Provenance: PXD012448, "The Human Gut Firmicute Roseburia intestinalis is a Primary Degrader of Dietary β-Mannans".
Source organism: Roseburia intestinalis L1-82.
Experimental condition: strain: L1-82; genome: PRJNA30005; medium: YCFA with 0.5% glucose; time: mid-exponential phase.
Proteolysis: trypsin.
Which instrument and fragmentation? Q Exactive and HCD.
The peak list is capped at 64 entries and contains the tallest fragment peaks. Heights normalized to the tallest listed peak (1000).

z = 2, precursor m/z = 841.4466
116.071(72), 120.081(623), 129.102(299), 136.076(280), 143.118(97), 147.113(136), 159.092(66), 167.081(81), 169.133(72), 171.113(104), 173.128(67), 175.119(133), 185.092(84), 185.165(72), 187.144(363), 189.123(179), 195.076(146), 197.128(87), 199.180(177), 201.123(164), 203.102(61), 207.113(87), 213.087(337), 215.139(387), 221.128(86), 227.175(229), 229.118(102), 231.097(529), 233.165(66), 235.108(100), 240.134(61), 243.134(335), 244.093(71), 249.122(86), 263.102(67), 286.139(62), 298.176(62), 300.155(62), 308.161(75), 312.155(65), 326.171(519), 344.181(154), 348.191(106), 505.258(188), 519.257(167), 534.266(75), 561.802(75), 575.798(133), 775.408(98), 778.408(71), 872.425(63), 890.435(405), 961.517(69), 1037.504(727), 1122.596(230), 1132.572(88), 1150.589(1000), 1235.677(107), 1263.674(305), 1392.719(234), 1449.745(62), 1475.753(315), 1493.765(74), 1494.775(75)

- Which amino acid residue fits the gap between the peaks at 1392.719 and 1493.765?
  Peak-to-peak difference 101.046; matches threonine (T), residue mass 101.048.

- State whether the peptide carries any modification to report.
  Negative.

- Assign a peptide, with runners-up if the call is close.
  ETFRIQDFILETIG
Est. probability: 99%
Alternatives: -

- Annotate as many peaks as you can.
  120.081 -> immonium F, 171.113 -> y2-H2O, 187.144 -> TI-CO internal, 189.123 -> y2, 197.128 -> TI-H2O internal, 199.180 -> IL-CO internal, 203.102 -> a2, 213.087 -> b2-H2O, 215.139 -> TI internal, 221.128 -> TF-CO internal, 227.175 -> IL internal, 231.097 -> b2, 235.108 -> DF-CO internal, 243.134 -> LE internal, 244.093 -> QD internal, 249.122 -> TF internal, 263.102 -> DF internal, 326.171 -> LET-H2O internal, 344.181 -> LET internal, 519.257 -> b8(2+), 534.266 -> b4, 575.798 -> b9(2+), 775.408 -> b6, 872.425 -> b7-H2O, 890.435 -> b7, 1037.504 -> b8, 1122.596 -> a9, 1132.572 -> b9-H2O, 1150.589 -> b9, 1235.677 -> a10, 1263.674 -> b10, 1392.719 -> b11, 1475.753 -> b12-H2O, 1493.765 -> b12, 1494.775 -> b12 13C

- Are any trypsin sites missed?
  No cut occurred after R4, so the count is 1.

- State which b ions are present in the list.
  b2, b4, b6, b7, b8, b9, b10, b11 and b12.

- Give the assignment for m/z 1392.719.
  The signal at m/z 1392.719 corresponds to b11, namely the first 11 residues (ETFRIQDFILE), charge 1+.

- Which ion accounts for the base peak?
  For m/z 1150.589, the assignment is b9: the first 9 residues (ETFRIQDFI), charge 1+.